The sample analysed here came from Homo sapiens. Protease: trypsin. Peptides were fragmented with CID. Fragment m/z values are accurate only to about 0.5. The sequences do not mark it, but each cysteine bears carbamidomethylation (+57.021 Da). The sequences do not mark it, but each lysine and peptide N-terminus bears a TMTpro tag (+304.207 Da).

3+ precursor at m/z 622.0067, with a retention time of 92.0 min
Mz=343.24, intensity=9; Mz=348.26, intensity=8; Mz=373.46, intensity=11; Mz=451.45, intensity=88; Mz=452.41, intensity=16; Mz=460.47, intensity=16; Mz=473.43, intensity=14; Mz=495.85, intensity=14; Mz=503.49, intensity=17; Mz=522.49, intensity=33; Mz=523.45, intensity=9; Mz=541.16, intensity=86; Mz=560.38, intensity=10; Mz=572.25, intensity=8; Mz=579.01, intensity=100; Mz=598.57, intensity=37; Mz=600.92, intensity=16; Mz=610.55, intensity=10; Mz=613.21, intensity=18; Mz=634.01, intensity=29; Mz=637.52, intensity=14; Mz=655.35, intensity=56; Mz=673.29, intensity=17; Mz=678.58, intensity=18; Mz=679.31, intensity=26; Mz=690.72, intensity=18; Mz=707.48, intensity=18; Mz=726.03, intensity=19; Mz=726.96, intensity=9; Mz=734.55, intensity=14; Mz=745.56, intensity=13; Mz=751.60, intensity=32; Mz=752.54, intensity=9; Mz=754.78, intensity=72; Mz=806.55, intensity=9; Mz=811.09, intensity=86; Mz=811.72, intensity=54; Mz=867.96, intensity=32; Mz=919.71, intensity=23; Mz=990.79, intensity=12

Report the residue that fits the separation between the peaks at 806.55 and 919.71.
Gap 113.16: leucine or isoleucine (L/I), residue mass 113.08.

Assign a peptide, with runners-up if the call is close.
EDLSGIAEM[Oxidation]FK
Reliability: 99%

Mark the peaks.
  451.45 y1
  598.57 y2
  634.01 b9(2+)
  919.71 b6
  460.47 b6(2+)
  452.41 y1 iso1
  473.43 y5(2+)
  495.85 b7(2+)
  745.56 y3
  990.79 b7
  373.46 y3(2+)
  560.38 b8(2+)
  806.55 b5

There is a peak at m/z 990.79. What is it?
For m/z 990.79, the assignment is b7: the first 7 residues (EDLSGIA), charge 1+.

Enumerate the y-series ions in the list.
y1, y2, y3 and y5.

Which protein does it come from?
Proliferation marker protein Ki-67 (MKI67, P46013), residues 750 to 760.

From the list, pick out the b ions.
b5, b6, b7, b8 and b9.